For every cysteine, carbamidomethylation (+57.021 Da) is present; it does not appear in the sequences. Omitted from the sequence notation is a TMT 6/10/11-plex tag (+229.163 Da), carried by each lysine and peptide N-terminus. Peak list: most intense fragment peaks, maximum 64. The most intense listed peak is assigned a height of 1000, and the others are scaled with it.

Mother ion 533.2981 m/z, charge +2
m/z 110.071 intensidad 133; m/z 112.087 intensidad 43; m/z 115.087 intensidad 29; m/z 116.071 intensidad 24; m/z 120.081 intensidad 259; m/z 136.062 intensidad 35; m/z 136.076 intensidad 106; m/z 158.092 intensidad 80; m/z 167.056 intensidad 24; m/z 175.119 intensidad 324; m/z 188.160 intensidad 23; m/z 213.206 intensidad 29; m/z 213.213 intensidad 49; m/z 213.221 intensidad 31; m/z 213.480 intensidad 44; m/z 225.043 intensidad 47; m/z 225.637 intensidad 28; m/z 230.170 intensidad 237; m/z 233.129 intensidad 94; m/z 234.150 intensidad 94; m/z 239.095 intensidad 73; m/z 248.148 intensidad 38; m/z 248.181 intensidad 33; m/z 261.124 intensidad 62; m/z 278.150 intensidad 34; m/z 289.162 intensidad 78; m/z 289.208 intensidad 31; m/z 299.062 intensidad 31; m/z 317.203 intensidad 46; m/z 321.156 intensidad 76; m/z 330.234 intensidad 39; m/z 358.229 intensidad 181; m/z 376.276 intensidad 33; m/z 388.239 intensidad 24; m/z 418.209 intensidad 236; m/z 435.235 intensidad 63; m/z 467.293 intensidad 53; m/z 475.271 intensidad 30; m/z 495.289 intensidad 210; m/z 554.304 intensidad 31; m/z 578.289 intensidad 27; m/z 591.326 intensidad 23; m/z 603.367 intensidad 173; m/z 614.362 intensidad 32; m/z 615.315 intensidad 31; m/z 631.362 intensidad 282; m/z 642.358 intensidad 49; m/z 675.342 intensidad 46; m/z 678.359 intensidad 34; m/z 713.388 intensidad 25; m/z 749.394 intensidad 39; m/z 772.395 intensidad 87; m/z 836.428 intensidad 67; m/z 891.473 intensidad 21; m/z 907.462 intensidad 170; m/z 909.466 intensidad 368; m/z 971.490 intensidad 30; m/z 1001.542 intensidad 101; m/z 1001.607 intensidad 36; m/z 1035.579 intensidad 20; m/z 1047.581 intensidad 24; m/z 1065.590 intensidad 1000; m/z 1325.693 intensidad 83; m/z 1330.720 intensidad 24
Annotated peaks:
112.087  immonium R-NH3
136.076  immonium Y
158.092  y1-NH3
175.119  y1
230.170  intact tag
289.208  a1
317.203  b1
321.156  y2-NH3
388.239  b2
418.209  y3-NH3
435.235  y3
475.271  b3
591.326  y5
603.367  a5
631.362  b5
678.359  y6
749.394  y7
891.473  b7
1065.590  precursor
Candidate: SASGVPYR (confidence 0.95)
PTMs: only the fixed ones | Error: -0.1 ppm | Backbone bonds with an ion: 5 of 7 | Source protein: NIPA-like protein 3 (NIPAL3, Q6P499) | Residues: 391-398 | Order taken from the database: G4-V5, P6-Y7

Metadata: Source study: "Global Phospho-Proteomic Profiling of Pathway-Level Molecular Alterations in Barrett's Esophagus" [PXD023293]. Source organism: Homo sapiens. Conditions of this sample: material: esophageal biopsy; multiplexed: Barrett's esophagus, paired adjacent normal and non-Barrett's control biopsies. Digestion protease: trypsin. The instrument was Q Exactive HF-X. Multiply charged fragments may be listed at their singly charged m/z, since the data were charge-deconvoluted.